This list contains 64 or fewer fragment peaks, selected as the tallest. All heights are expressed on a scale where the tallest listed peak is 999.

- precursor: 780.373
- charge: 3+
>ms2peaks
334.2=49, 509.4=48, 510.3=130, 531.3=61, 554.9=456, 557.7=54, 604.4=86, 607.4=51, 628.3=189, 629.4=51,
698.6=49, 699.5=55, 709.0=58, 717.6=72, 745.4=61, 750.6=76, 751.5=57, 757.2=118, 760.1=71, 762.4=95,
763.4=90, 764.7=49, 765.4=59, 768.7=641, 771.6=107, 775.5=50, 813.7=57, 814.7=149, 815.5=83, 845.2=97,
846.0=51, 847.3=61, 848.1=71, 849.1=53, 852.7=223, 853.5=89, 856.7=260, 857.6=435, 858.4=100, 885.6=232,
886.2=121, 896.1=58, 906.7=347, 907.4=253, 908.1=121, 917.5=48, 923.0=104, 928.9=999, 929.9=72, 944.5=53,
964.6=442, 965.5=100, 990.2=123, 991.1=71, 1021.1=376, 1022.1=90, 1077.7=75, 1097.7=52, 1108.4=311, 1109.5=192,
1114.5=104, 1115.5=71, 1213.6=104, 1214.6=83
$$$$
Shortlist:
1. QGILDVSNSFAVPFDEDDKDK	90%
Modifications: none | Measured neutral mass: 2338.097 Da | Order not fixed by the main ion series: Q1-G2, S7-N8, S9-F10, P13-K21
Marked peaks: y9^2 = 554.9, y17^2 = 964.6, y15^2 = 857.6, y18^2 = 1021.1, y16^2 = 906.7, y9 = 1108.4, y9 13C = 1109.5, b5-17 = 510.3, y13^2 = 757.2, b11-18 = 1114.5, b12-18 = 1213.6, y10^2 = 604.4, b12-18 13C = 1214.6, y19^2 = 1077.7, b11-18 13C = 1115.5, b10^2 = 531.3, y7-17 = 847.3, b12-18^2 = 607.4, b5-18 = 509.4

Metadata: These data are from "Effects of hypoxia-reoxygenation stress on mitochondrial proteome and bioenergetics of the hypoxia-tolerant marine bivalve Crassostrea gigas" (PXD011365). The sample analysed here came from Magallana gigas. The sample: material: gill mitochondria; extract: phosphoprotein-enriched mitochondrial proteins. The protease here was trypsin. Low-resolution MS/MS; allow 0.5 m/z on fragment masses.